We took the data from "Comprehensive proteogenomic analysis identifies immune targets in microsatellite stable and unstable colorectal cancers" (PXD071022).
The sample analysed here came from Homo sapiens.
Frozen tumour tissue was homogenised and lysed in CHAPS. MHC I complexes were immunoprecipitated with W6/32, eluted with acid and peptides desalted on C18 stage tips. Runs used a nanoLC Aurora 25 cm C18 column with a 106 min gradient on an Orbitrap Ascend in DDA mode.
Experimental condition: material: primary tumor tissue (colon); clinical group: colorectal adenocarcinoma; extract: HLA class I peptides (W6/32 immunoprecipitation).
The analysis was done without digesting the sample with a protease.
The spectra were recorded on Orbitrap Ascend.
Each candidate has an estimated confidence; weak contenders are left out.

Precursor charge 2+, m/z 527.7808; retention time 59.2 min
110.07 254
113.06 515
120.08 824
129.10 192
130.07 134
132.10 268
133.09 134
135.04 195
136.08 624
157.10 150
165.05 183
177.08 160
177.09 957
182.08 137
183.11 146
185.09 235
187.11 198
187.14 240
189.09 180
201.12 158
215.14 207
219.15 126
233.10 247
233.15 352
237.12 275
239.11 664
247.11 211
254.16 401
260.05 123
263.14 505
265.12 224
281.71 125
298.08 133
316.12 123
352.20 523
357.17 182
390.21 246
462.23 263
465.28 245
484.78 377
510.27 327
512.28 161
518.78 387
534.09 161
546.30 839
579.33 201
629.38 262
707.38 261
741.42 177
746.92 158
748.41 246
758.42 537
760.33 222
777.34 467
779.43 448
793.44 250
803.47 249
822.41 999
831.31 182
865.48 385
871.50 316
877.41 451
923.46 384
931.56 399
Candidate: THLLNQDTL
P(correct): 0.99
Formula: C45H75N13O16 | Precursor mass error: +1.5 ppm | Share of listed intensity explained: 23% | Backbone bonds with an ion: 7 of 8 | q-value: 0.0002 | Protein match: Kelch-like protein 7 (KLHL7, Q8IXQ5) | Taxon: Homo sapiens | Observed mass: 1053.547 Da
Peaks accounted for: 132.10 -> y1 +L; 233.15 -> y2 +T; 239.11 -> b2 +TH; 352.20 -> b3 +L; 465.28 -> b4 +L; 579.33 -> b5 +N; 707.38 -> b6 +Q; 822.41 -> b7 +D; 923.46 -> b8 +T; 462.23 -> b8++; 215.14 -> y2-H2O; 110.07 -> imm H